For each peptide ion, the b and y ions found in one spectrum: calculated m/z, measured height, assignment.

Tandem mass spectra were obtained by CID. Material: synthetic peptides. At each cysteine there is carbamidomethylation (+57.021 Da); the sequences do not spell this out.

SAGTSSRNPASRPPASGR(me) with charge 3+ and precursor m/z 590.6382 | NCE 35
189.135, 6 <y1>
216.098, 4 <b3>
246.156, 3 <y2>
251.143, 3 <y5(2+)>
299.669, 16 <y6(2+)>
317.146, 2 <b4>
333.188, 4 <y3>
377.720, 6 <y7(2+)>
381.180, 2 <b8(2+)>
404.178, 8 <b5>
421.236, 7 <y8(2+)>
429.707, 4 <b9(2+)>
456.754, 14 <y9(2+)>
465.225, 4 <b10(2+)>
491.210, 4 <b6>
501.278, 23 <y5>
505.281, 43 <y10(2+)>
508.741, 4 <b11(2+)>
562.302, 24 <y11(2+)>
586.792, 2 <b12(2+)>
598.331, 100 <y6>
635.318, 2 <b13(2+)>
640.353, 2 <y12(2+)>
647.311, 12 <b7>
683.845, 3 <b14(2+)>
719.363, 69 <b15(2+)>
727.385, 4 <y14(2+)>
754.432, 3 <y7>
761.354, 20 <b8>
762.879, 15 <b16(2+)>
777.908, 15 <y15(2+)>
791.390, 52 <b17(2+)>
806.419, 3 <y16(2+)>
841.464, 1 <y8>
841.938, 1 <y17(2+)>
858.406, 2 <b9>
912.501, 1 <y9>
929.444, 12 <b10>
1016.476, 8 <b11>
1172.577, 1 <b12>

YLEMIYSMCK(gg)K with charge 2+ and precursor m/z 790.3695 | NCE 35
277.155, 10 <b2>
389.251, 4 <y2>
406.197, 20 <b3>
465.712, 1 <y6(2+)>
522.254, 2 <y7(2+)>
537.238, 23 <b4>
549.281, 17 <y3>
587.774, 4 <y8(2+)>
650.322, 20 <b5>
652.296, 18 <y9(2+)>
680.322, 18 <y4>
708.838, 5 <y10(2+)>
767.354, 53 <y5>
813.385, 9 <b6>
900.417, 4 <b7>
930.417, 100 <y6>
1031.458, 2 <b8>
1043.501, 27 <y7>
1174.542, 16 <y8>
1303.584, 9 <y9>
1433.626, 6 <b10>

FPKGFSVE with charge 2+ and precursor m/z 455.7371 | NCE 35
148.060, 30 <y1>
215.626, 1 <b4(2+)>
245.128, 3 <b2>
247.129, 7 <y2>
334.161, 3 <y3>
373.223, 15 <b3>
382.203, 27 <y7(2+)>
577.313, 5 <b5>
664.345, 18 <b6>
666.346, 11 <y6>
763.414, 100 <b7>

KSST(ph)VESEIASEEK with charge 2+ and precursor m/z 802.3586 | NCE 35
276.155, 14 <y2>
303.166, 2 <b3>
405.198, 5 <y3>
464.687, 3 <b8(2+)>
484.180, 5 <b4>
492.230, 25 <y4>
521.229, 1 <b9(2+)>
556.747, 5 <b10(2+)>
560.772, 2 <y10(2+)>
563.267, 35 <y5>
583.249, 10 <b5>
600.263, 2 <b11(2+)>
651.279, 5 <y11(2+)>
664.784, 3 <b12(2+)>
676.351, 32 <y6>
694.795, 8 <y12(2+)>
712.291, 28 <b6>
729.306, 21 <b13(2+)>
738.311, 88 <y13(2+)>
892.426, 58 <y8>
928.366, 10 <b8>
1021.468, 100 <y9>
1041.450, 21 <b9>
1112.487, 13 <b10>
1120.537, 68 <y10>
1199.519, 5 <b11>
1301.551, 3 <y11>
1328.562, 15 <b12>
1388.583, 13 <y12>
1457.604, 13 <b13>
1475.615, 19 <y13>

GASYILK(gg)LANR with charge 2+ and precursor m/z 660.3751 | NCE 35
216.098, 2 <b3>
289.162, 46 <y2>
358.214, 1 <y5(2+)>
360.199, 46 <y3>
379.161, 8 <b4>
414.756, 4 <y6(2+)>
471.298, 5 <y7(2+)>
473.283, 84 <y4>
492.245, 23 <b5>
516.298, 11 <b9(2+)>
552.830, 23 <y8(2+)>
596.346, 27 <y9(2+)>
605.329, 19 <b6>
631.864, 5 <y10(2+)>
715.421, 86 <y5>
828.505, 100 <y6>
847.467, 48 <b7>
941.589, 35 <y7>
960.551, 37 <b8>
1031.588, 52 <b9>
1104.652, 4 <y8>
1145.631, 12 <b10>

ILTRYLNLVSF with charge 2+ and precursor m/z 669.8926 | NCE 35
227.175, 1 <b2>
253.118, 38 <y2>
352.187, 9 <y3>
437.761, 2 <b7(2+)>
465.271, 6 <y4>
484.324, 3 <b4>
494.303, 21 <b8(2+)>
506.285, 2 <y8(2+)>
543.837, 36 <b9(2+)>
556.809, 7 <y9(2+)>
579.314, 14 <y5>
587.353, 48 <b10(2+)>
613.351, 15 <y10(2+)>
647.388, 8 <b5>
692.398, 1 <y6>
760.472, 21 <b6>
855.461, 2 <y7>
874.515, 17 <b7>
987.599, 41 <b8>
1086.667, 100 <b9>
1112.610, 5 <y9>
1173.699, 4 <b10>

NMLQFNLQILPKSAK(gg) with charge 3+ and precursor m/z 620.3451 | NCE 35
246.091, 20 <b2>
261.156, 12 <y1>
322.690, 8 <y5(2+)>
332.193, 1 <y2>
359.175, 31 <b3>
379.232, 11 <y6(2+)>
419.225, 4 <y3>
435.774, 3 <y7(2+)>
487.233, 13 <b4>
499.803, 5 <y8(2+)>
547.320, 4 <y4>
556.345, 15 <y9(2+)>
613.367, 9 <y10(2+)>
634.302, 3 <b5>
644.373, 79 <y5>
686.901, 73 <y11(2+)>
720.905, 6 <b12(2+)>
748.345, 23 <b6>
750.930, 100 <y12(2+)>
757.457, 24 <y6>
764.421, 9 <b13(2+)>
799.940, 11 <b14(2+)>
807.472, 98 <y13(2+)>
861.429, 3 <b7>
870.541, 19 <y7>
872.993, 10 <y14(2+)>
989.487, 10 <b8>
998.599, 3 <y8>
1102.571, 12 <b9>
1111.683, 2 <y9>
1215.655, 2 <b10>
1225.726, 2 <y10>

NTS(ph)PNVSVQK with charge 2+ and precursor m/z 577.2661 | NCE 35
216.098, 13 <b2>
275.171, 9 <y2>
280.674, 4 <y5(2+)>
374.240, 9 <y3>
383.096, 20 <b3>
386.222, 3 <y7(2+)>
461.272, 100 <y4>
469.721, 16 <y8(2+)>
520.245, 33 <y9(2+)>
560.340, 25 <y5>
594.192, 3 <b5>
674.383, 4 <y6>
693.260, 28 <b6>
771.436, 58 <y7>
780.292, 2 <b7>
879.361, 4 <b8>
938.434, 39 <y8>
1007.419, 5 <b9>

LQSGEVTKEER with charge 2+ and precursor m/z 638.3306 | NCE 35
242.150, 15 <b2>
304.162, 34 <y2>
329.182, 4 <b3>
433.204, 10 <y3>
474.243, 6 <y8(2+)>
486.753, 1 <b9(2+)>
515.246, 8 <b5>
517.759, 40 <y9(2+)>
551.275, 1 <b10(2+)>
561.299, 10 <y4>
581.789, 19 <y10(2+)>
614.314, 7 <b6>
662.347, 28 <y5>
715.362, 1 <b7>
761.415, 22 <y6>
843.457, 6 <b8>
890.458, 6 <y7>
947.479, 23 <y8>
972.500, 27 <b9>
1034.511, 100 <y9>
1101.542, 10 <b10>